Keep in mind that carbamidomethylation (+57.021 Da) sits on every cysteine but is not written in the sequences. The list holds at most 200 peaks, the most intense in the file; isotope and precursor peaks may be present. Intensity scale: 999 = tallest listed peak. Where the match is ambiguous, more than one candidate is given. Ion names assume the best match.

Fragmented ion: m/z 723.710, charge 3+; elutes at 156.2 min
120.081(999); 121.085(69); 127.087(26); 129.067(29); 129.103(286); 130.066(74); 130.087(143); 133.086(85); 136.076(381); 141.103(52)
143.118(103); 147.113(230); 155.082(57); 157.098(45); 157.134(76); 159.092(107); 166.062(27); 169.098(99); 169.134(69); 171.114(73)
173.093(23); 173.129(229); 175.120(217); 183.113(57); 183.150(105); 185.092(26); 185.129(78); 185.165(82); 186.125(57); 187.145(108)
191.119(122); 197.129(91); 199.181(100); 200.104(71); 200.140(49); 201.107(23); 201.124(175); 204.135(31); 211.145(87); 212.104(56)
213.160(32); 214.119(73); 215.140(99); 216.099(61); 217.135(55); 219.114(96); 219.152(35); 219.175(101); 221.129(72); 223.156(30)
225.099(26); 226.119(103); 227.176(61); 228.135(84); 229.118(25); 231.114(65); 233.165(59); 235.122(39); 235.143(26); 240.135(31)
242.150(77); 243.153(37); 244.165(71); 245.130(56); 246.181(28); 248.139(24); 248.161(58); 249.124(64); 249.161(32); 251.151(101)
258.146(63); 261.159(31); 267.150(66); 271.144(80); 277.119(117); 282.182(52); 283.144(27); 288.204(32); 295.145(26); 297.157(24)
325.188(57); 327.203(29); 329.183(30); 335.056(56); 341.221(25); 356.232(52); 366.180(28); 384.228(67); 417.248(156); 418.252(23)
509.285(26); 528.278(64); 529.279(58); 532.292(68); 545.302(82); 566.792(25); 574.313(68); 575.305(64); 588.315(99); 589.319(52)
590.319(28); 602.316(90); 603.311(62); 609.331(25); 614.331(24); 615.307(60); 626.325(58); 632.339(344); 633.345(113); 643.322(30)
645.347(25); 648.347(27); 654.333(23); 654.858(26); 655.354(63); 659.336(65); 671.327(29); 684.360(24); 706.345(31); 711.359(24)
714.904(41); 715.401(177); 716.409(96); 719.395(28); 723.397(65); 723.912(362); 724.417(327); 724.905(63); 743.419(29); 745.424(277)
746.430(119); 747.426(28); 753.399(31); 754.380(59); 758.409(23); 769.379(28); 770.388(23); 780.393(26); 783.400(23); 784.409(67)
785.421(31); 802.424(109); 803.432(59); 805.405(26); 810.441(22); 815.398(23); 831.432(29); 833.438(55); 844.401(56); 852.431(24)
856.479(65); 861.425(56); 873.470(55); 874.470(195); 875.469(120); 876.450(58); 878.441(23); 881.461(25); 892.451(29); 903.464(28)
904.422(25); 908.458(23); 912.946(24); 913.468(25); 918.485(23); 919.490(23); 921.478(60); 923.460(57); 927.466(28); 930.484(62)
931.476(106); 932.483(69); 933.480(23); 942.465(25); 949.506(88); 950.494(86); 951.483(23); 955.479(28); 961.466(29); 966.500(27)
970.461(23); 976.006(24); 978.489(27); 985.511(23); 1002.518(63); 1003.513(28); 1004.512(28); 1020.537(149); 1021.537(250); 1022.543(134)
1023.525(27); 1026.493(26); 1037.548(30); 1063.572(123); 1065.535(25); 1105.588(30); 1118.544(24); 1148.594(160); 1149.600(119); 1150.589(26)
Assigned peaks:
  147.113 y1 +K
  246.181 y2 +V
  417.248 y4 +GN
  545.302 y5 +Q
  632.339 y6 +S
  745.424 y7 +L
  874.470 y8 +E
  1021.537 y9 +F
  575.305 y10(2+) +Q
  684.360 y12(2+) +FA
  784.409 y14(2+) +IS
  976.006 y17(2+) +FVH
  219.114 b2 +FA
  366.180 b3 +F
  602.316 b5 +VH
  715.401 b6 +I
  802.424 b7 +S
  949.506 b8 +F
  1020.537 b9 +A
  1148.594 b10 +Q
  648.347 b11(2+) +F
  129.103 y1-H2O
  130.087 y1-NH3
  528.278 y5-NH3
  614.331 y6-H2O
  615.307 y6-NH3
  566.792 y10-NH3(2+)
  931.476 b8-H2O
  1002.518 b9-H2O
  191.119 a2
  574.313 a5
  271.144 int. GNV
  329.183 int. LSQ
  120.081 imm. F
  121.085 imm. F+i
  418.252 y4+i
  633.345 y6+i
  716.409 b6+i
  746.430 y7+i
  803.432 b7+i
  875.469 y8+i
  932.483 b8-H2O+i
  933.480 b8-H2O+2i
  1003.513 b9-H2O+i
  1004.512 b9-H2O+2i
  1022.543 y9+i
  1149.600 b10+i
Top hit: FAFVHISFAQFELSQGNVK
Match confidence: 99%
Formula: C103H149N25O27
Theoretical neutral mass: 2168.1055 Da
Bonds covered: 15 of 18
Protein match: Dual specificity protein kinase TTK (TTK, P33981)
Residues the ladder does not order: F1-A2, V4-H5, G16-N17

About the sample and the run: Sampled organism(s): Homo sapiens. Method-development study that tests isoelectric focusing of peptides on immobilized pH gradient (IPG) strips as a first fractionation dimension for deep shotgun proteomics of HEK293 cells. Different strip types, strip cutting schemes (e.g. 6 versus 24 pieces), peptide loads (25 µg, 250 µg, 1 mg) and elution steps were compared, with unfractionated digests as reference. Sample conditions: run type: fraction series; strain: HEK293; material: cells; dose: 250 µg peptide; fraction: 06. Digestion was done with trypsin. Fragmentation was done with HCD.